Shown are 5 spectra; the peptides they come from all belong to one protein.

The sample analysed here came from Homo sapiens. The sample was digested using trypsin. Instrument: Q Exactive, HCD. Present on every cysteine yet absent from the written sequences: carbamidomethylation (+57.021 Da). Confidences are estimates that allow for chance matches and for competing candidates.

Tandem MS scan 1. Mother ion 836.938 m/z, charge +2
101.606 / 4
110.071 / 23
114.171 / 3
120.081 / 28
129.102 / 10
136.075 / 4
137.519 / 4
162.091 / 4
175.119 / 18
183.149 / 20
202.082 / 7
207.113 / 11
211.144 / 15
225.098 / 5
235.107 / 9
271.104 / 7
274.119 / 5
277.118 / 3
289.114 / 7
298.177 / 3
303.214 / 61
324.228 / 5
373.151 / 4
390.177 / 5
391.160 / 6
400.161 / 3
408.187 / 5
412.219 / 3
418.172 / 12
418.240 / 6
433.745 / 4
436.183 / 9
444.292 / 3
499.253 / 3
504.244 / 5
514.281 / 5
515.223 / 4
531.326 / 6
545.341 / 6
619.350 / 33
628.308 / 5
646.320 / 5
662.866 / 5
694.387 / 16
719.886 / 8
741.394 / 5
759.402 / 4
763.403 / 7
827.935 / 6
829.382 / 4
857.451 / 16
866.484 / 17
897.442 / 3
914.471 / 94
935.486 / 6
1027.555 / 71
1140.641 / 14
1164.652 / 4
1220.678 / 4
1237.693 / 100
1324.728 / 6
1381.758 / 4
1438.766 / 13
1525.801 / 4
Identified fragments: 1237.693 y10+, 914.471 y7+, 1027.555 y8+, 303.214 y2+, 619.350 y10++, 120.081 Imm-F, 183.149 PI-CO internal, 175.119 y1+, 857.451 y6+, 694.387 y5+, 211.144 PI internal, 1140.641 y9+, 1438.766 y13+, 418.172 b5-H2O+, 207.113 a2+, 235.107 b2+, 436.183 b5+, 719.886 y13++, 289.114 SGGS internal, 202.082 SGG internal, 763.403 y14++, 1324.728 y11+, 827.935 prec-H2O++, 418.240 y3+, 531.326 y4+, 408.187 a5+, 324.228 PIL internal, 628.308 b7-H2O+, 274.119 b3-H2O+, 662.866 y11++, 514.281 y8++, 646.320 b7+, 741.394 b8-H2O+, 1381.758 y12+, 759.402 b8+, 515.223 b6-H2O+, 136.075 Imm-Y, 1525.801 y14+, 897.442 y7-NH3+, 298.177 SPI internal
Match: FSGGSPILGYYLDKR
Certainty: confident, 99%
Not ruled out: none in contention

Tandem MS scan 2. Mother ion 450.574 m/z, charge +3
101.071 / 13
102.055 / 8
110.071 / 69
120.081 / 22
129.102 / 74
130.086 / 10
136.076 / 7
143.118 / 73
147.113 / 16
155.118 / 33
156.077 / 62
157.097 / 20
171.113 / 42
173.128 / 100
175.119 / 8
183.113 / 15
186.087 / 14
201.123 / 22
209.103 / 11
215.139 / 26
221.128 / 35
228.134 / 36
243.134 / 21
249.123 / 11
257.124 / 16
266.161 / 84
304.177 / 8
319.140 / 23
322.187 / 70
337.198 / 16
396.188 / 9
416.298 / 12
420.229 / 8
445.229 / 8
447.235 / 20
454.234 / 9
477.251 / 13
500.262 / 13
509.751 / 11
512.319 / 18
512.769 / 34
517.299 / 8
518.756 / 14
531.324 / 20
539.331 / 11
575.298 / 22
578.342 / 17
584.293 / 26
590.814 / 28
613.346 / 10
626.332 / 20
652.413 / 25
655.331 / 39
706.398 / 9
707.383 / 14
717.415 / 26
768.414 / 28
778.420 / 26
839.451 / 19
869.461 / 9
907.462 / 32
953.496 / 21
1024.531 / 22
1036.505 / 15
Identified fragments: 173.128 a2+, 129.102 y1-H2O+, 907.462 y7+, 778.420 y6+, 575.298 y9++, 120.081 Imm-F, 201.123 b2+, 578.342 y4+, 147.113 y1+, 1036.505 y8+, 183.113 b2-H2O+, 518.756 y8++, 707.383 y5+, 101.071 Imm-Q, 509.751 y8-H2O++, 130.086 y1-NH3+, 454.234 y7++, 102.055 Imm-E, 445.229 y7-H2O++
Match: TVLEEAEFQRK
Certainty: confident, 99%
Not ruled out: none in contention

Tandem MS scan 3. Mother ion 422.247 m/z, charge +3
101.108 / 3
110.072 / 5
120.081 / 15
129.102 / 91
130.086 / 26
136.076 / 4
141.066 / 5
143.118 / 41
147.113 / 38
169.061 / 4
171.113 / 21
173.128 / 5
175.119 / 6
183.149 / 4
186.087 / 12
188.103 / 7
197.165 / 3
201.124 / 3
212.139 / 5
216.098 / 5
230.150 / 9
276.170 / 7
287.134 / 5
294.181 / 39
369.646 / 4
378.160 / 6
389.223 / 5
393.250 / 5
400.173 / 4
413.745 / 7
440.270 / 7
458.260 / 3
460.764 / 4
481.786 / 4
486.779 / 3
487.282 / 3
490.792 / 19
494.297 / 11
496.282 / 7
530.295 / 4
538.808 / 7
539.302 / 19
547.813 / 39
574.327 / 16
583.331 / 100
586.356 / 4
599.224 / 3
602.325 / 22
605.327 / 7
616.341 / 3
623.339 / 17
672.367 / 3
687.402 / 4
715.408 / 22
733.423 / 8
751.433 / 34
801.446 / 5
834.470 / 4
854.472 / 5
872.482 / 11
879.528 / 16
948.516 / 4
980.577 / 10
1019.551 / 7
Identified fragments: 583.331 y10++, 129.102 y1-H2O+, 143.118 a2+, 547.813 y9++, 294.181 y2+, 147.113 y1+, 751.433 y6+, 130.086 y1-NH3+, 171.113 b2+, 490.792 y8++, 539.302 y9-NH3++, 623.339 y5+, 574.327 y10-H2O++, 879.528 y7+, 120.081 Imm-F, 186.087 AN internal, 494.297 y4+, 872.482 b8+, 980.577 y8+, 230.150 TK internal, 733.423 y6-H2O+, 496.282 b5-H2O+, 276.170 y2-H2O+, 538.808 y9-H2O++, 440.270 y7++, 188.103 NT-CO internal, 605.327 y5-H2O+, 173.128 TV-CO internal, 389.223 y10+++, 216.098 NT internal, 854.472 b8-H2O+, 287.134 ANT internal, 393.250 y3+, 212.139 TK-H2O internal, 481.786 y8-H2O++, 201.124 TV internal, 101.108 Imm-K, 458.260 KETV internal
Match: VANTKKETVFK
Certainty: confident, 99%
Not ruled out: none in contention

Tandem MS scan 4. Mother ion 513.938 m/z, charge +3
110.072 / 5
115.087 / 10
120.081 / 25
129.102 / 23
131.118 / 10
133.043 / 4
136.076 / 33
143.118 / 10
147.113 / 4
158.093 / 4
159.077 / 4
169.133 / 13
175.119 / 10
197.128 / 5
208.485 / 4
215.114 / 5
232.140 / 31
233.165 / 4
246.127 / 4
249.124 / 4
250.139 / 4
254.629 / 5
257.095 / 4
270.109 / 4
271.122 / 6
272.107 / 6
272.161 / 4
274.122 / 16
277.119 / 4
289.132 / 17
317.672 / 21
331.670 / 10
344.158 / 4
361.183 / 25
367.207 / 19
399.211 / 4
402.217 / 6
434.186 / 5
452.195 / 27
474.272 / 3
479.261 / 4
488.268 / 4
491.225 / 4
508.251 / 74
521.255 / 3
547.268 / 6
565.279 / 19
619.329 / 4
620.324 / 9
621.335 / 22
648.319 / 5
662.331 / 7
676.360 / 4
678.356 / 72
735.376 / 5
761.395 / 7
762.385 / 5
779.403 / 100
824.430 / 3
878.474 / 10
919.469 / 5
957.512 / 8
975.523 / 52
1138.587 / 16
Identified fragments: 779.403 y7+, 508.251 y4+, 678.356 y6+, 975.523 y9+, 136.076 Imm-Y, 232.140 y2+, 452.195 CKY internal, 361.183 y3+, 120.081 Imm-F, 621.335 y5+, 565.279 b4+, 289.132 CK internal, 1138.587 y10+, 274.122 b2+, 169.133 PV-CO internal, 331.670 b5++, 878.474 y8+, 175.119 y1+, 957.512 y9-H2O+, 662.331 b5+, 761.395 b6+, 547.268 b4-H2O+, 402.217 b3+, 254.629 y4++, 197.128 PV internal, 919.469 b8+, 215.114 y2-NH3+, 158.093 y1-NH3+, 277.119 FE internal, 159.077 TG internal, 133.043 Imm-C(cam), 246.127 a2+, 344.158 y3-NH3+, 491.225 y4-NH3+, 488.268 y9++, 272.161 TGL internal, 249.124 FE-CO internal, 479.261 y9-H2O++
Match: ICKYPVTGLFEGR
Certainty: confident, 99%
Not ruled out: none in contention

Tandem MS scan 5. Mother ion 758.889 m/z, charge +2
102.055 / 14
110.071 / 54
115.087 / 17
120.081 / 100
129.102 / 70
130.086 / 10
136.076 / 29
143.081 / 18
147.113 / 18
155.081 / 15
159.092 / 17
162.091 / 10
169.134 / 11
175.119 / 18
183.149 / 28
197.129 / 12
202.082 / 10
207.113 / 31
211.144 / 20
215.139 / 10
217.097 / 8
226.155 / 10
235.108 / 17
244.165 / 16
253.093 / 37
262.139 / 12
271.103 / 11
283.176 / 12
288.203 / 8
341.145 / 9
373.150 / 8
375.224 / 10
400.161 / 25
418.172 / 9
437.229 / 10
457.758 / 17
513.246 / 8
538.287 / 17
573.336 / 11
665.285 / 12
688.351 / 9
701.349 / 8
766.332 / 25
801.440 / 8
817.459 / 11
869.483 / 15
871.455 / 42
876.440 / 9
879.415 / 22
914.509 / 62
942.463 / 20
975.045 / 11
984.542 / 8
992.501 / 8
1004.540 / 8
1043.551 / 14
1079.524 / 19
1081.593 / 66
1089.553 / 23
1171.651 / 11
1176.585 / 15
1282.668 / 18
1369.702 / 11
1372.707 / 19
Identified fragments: 120.081 Imm-F, 129.102 y1-H2O+, 1081.593 y9+, 871.455 y7+, 207.113 a2+, 136.076 Imm-Y, 1282.668 y12+, 147.113 y1+, 538.287 y4+, 235.108 b2+, 262.139 y2+, 1369.702 y13+, 130.086 y1-NH3+, 375.224 y3+, 202.082 SGG internal, 418.172 b5-H2O+, 701.349 y5+, 984.542 y8+, 217.097 b2-H2O+
Match: FSGGSPILGYYLDK
Certainty: confident, 99%
Not ruled out: none in contention

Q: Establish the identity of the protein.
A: Myomesin-2 (MYOM2, P54296).

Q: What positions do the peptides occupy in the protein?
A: ICKYPVTGLFEGR (439-451), FSGGSPILGYYLDK (736-749), FSGGSPILGYYLDKR (736-750), TVLEEAEFQRK (1112-1122), VANTKKETVFK (1152-1162).

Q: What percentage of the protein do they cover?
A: Of the 1465 residues in the protein, the peptides cover 50, or 3%.